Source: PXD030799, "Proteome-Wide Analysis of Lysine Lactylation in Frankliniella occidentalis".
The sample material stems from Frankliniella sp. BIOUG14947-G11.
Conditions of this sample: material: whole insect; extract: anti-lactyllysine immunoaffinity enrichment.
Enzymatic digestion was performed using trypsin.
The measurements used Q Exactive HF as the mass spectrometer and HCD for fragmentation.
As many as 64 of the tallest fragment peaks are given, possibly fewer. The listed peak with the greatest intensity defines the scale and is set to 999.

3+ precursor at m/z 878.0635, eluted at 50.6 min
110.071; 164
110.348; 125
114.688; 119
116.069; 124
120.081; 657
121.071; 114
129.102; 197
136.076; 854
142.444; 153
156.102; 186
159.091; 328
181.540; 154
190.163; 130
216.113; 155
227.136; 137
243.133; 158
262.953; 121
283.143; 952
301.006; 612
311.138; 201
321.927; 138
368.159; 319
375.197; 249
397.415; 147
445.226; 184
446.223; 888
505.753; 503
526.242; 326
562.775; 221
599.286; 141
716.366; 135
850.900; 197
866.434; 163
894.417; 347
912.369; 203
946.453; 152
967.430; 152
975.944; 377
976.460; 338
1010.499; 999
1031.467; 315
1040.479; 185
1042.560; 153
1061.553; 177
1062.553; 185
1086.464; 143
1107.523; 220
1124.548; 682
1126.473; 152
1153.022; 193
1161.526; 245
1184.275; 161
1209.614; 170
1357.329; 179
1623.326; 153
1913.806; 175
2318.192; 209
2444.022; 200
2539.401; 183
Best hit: YFGWQYSSENFVNPK[Lactyl]NSHNNK 40%
Matched peaks: imm H = 110.07, imm F = 120.08, y1-H2O = 129.10, imm Y = 136.08, imm W = 159.09, a2 = 283.14, b2 = 311.14, b3 = 368.16, y3 = 375.20, y8^2 = 505.75, y9^2 = 562.78, y5 = 599.29, y14^2 = 850.90, y15^2 = 894.42, y16-NH3^2 = 967.43, y16^2 = 975.94, y8 = 1010.50, y17-NH3^2 = 1031.47, y9-NH3 = 1107.52, y9 = 1124.55, y19-NH3^2 = 1153.02, y19^2 = 1161.53